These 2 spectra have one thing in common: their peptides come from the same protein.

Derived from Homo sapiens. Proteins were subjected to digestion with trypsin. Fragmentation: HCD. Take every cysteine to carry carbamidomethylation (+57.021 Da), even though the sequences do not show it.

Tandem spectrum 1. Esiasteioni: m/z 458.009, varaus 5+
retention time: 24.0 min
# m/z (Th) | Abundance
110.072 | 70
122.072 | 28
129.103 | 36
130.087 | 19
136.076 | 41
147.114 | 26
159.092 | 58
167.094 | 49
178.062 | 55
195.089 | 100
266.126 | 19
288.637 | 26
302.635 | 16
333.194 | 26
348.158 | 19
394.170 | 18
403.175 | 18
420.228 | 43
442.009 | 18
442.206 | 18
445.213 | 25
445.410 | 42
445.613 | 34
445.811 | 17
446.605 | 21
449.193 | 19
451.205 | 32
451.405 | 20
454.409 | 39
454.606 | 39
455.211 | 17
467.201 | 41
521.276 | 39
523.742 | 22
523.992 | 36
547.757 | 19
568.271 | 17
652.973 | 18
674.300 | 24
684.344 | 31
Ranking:
  GHAGGSHSNQHQM(ox)KEYTSWK (99%)
Assigned peaks: 147.114 = y(1), 333.194 = y(2), 420.228 = y(3), 521.276 = y(4), 684.344 = y(5), 674.300 = y(17)+++, 446.605 = y(19)^5, 195.089 = b(2), 266.126 = b(3), 467.201 = b(6), 302.635 = b(7)++, 403.175 = b(9)++, 449.193 = b(13)+++, 129.103 = y(1)-H2O, 130.087 = y(1)-NH3, 394.170 = b(9)-H2O++, 167.094 = a(2), 445.213 = p-CH4SO^5, 454.409 = p-H2O^5, 454.606 = p-NH3^5, 110.072 = immonium H, 136.076 = immonium Y, 159.092 = immonium W, 445.410 = p-CH4SO^5 iso1, 445.613 = p-CH4SO^5 iso2, 445.811 = p-CH4SO^5 iso3

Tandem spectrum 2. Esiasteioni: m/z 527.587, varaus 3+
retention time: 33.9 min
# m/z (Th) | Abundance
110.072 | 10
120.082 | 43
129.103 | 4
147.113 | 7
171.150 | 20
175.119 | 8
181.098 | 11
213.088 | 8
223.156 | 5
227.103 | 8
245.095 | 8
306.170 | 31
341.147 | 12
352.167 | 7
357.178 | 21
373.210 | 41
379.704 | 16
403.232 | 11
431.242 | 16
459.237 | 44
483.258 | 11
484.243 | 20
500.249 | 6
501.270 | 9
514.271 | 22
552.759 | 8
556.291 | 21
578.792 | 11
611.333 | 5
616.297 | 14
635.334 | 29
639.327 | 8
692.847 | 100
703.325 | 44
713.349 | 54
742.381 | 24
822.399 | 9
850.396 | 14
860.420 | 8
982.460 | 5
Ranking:
  EPLHPM(ox)FPDQPEK (99%)
Assigned peaks: 147.113 = y(1), 373.210 = y(3), 501.270 = y(4), 616.297 = y(5), 713.349 = y(6), 357.178 = y(6)++, 860.420 = y(7), 552.759 = y(9)++, 227.103 = b(2), 129.103 = y(1)-H2O, 483.258 = y(4)-H2O, 484.243 = y(4)-NH3, 459.237 = b(4)-H2O, 556.291 = b(5)-H2O, 703.325 = b(6)-H2O, 352.167 = b(6)-H2O++, 850.396 = b(7)-H2O, 213.088 = int(PD), 245.095 = int(PM(ox)), 341.147 = int(PDQ), 110.072 = immonium H, 120.082 = immonium F

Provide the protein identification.
Dystrobrevin alpha (DTNA, Q9Y4J8).

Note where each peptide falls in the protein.
GHAGGSHSNQHQMKEYTSWK (274-293), EPLHPMFPDQPEK (314-326).

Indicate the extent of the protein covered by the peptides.
4% (33 of 743 residues).